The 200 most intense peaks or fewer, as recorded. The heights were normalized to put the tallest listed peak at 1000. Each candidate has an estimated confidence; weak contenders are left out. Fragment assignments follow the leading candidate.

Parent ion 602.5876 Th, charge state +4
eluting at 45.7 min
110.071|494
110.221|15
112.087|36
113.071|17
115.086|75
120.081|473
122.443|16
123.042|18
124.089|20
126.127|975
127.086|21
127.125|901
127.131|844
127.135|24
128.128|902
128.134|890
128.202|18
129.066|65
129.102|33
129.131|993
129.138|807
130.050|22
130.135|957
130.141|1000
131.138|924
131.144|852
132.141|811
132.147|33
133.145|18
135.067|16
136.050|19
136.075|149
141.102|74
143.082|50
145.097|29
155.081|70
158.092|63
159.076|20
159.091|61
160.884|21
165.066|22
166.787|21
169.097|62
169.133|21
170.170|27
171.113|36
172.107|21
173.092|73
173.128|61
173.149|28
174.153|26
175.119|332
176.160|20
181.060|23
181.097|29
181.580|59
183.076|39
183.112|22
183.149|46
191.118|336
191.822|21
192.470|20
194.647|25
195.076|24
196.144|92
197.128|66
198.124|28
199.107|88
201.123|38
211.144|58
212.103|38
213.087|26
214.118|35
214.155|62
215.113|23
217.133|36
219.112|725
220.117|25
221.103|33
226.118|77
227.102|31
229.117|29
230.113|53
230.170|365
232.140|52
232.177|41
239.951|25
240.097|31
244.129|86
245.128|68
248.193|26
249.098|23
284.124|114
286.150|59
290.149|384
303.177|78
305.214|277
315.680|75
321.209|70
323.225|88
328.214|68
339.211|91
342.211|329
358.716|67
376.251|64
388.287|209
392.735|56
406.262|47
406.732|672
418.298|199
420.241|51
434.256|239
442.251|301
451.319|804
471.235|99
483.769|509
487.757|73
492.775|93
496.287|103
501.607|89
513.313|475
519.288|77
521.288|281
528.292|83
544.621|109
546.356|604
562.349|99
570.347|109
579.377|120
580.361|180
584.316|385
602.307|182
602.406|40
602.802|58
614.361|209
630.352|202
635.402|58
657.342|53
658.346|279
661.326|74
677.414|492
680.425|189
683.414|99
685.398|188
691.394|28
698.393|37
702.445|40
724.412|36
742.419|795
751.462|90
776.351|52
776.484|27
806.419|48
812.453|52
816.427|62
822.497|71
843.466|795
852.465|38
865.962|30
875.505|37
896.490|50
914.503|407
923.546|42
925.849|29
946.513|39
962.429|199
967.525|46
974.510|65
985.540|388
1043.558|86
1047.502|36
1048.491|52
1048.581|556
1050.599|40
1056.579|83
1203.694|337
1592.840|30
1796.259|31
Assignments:
| m/z | ion |
|---|---|
| 451.319 | y1 |
| 580.361 | y2 |
| 677.414 | y3 |
| 339.211 | y3²⁺ |
| 776.484 | y4 |
| 434.256 | b1 |
| 521.288 | b2 |
| 658.346 | b3 |
| 471.235 | b6²⁺ |
| 501.607 | b8³⁺ |
| 816.427 | b9²⁺ |
| 544.621 | b9³⁺ |
| 865.962 | b10²⁺ |
| 562.349 | y2-H2O |
| 406.262 | a1 |
| 630.352 | a3 |
| 284.124 | int PAD |
| 691.394 | int K[TMTpro]EE |
| 806.419 | int DK[TMTpro]EE |
| 974.510 | int PADK[TMTpro]EE |
| 110.071 | imm. H |
| 305.214 | cleaved tag |
| 126.127 | reporter |
| 127.125 | reporter |
| 127.131 | reporter |
| 127.135 | reporter |
| 128.128 | reporter |
| 128.134 | reporter |
| 129.131 | reporter |
| 129.138 | reporter |
| 130.135 | reporter |
| 130.141 | reporter |
| 131.138 | reporter |
| 131.144 | reporter |
| 132.141 | reporter |
| 132.147 | reporter |
| 133.145 | reporter |
Call: [TMTpro]-ESHPADK[TMTpro]EEVPEK[TMTpro], confident
Modifications: a TMTpro tag on the N-terminus, a TMTpro tag on K7 and a TMTpro tag on K13; Formula: C87[13C]21H174N20[15N]6O34; Precursor error: +0.0 ppm; From protein: DnaJ homolog subfamily C member 16 (Dnajc16, Q80TN4); Taxon: Mus musculus; Measured neutral mass: 2406.321 Da; Order not fixed by the main ion series: P4-D6, K7-E8

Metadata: Source species: Mus musculus. Sample details: material: chondrocytes; extract: total protein (unenriched); fraction: 05. Digested with trypsin. The instrument was Orbitrap Fusion Lumos.